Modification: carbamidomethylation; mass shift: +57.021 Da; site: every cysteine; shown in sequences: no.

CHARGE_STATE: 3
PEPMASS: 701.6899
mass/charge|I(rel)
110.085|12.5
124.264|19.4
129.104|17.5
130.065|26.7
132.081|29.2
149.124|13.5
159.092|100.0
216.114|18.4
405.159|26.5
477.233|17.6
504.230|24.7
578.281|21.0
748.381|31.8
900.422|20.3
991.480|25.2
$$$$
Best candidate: IPCFVPDALVGWGITNESK - 0.90
Mods: only the fixed ones
Calculated mass: 2102.0507 Da
Matched intensity: 64%
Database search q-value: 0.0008
Protein match: Nitrous-oxide reductase (nosZ, Q59105)
Protein positions: 101-119
Observed mass: 2102.048 Da
Ion assignments: y1-H2O 129.104; immonium W 159.092; int PCF 405.159; y4 477.233; y5 578.281; y7 748.381; b8 900.422; y9 991.480

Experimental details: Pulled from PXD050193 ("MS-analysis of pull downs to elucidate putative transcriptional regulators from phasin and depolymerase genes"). Organism: Cupriavidus necator H16. Sample conditions: strain: Re2058/pCB113 (derived from H16); material: promoter pull-down eluate from crude protein extract; medium: mineral salts medium with canola oil and urea; treatment: promoter DNA pull-down. Peptides were produced with trypsin as the protease. Instrument of acquisition: Q Exactive HF. Peaks come from MaxQuant's processed lists, in which most multiply charged fragments are given as 1+.